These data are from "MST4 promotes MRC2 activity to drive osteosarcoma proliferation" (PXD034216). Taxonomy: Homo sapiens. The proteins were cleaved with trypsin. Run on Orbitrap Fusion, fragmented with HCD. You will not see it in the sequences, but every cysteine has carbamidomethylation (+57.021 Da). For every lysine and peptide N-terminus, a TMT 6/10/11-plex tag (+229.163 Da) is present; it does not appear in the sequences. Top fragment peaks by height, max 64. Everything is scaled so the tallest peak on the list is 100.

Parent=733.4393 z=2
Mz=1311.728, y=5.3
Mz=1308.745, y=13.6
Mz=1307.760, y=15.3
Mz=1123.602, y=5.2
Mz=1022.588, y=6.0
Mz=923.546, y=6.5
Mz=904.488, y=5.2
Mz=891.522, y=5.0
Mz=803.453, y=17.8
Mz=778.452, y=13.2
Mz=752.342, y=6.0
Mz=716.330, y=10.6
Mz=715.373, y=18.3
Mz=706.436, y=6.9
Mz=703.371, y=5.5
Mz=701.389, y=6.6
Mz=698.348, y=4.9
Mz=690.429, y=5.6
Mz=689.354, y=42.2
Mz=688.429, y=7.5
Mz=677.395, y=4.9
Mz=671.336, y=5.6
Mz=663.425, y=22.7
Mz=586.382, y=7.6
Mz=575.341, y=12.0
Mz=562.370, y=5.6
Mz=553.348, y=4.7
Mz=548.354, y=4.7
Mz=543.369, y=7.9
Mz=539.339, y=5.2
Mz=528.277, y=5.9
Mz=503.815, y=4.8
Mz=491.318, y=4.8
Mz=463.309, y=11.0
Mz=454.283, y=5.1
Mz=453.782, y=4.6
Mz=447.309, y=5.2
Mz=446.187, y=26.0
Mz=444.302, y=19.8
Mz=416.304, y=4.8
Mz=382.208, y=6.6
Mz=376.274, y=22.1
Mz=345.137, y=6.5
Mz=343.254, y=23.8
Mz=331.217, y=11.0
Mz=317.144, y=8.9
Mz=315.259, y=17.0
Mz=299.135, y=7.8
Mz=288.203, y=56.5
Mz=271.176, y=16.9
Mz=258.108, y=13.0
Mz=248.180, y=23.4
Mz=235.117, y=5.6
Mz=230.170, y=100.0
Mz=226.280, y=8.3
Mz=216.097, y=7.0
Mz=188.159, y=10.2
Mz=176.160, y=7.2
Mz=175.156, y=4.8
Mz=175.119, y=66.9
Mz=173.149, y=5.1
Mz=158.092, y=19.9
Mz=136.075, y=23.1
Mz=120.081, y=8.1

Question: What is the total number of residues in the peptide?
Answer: It has 9 residues.

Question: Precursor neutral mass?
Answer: 1464.864 Da, the result of (m/z minus 1.00728) times 2.

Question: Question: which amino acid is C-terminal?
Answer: Lysine, symbol K.

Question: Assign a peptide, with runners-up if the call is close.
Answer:
* LTMLN[Deamidated]TVSK	near certain, 99%

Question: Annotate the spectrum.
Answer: 376.274 = y1 +K, 463.309 = y2 +S, 562.370 = y3 +V, 663.425 = y4 +T, 778.452 = y5 +N[Deamidated], 891.522 = y6 +L, 1022.588 = y7 +M, 1123.602 = y8 +T, 343.254 = b1 +L, 444.302 = b2 +T, 575.341 = b3 +M, 688.429 = b4 +L, 803.453 = b5 +N[Deamidated], 904.488 = b6 +T, 315.259 = a1, 416.304 = a2, 230.170 = whole tag

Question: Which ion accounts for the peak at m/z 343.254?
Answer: The signal at m/z 343.254 corresponds to b1, namely the first residue (L), charge 1+.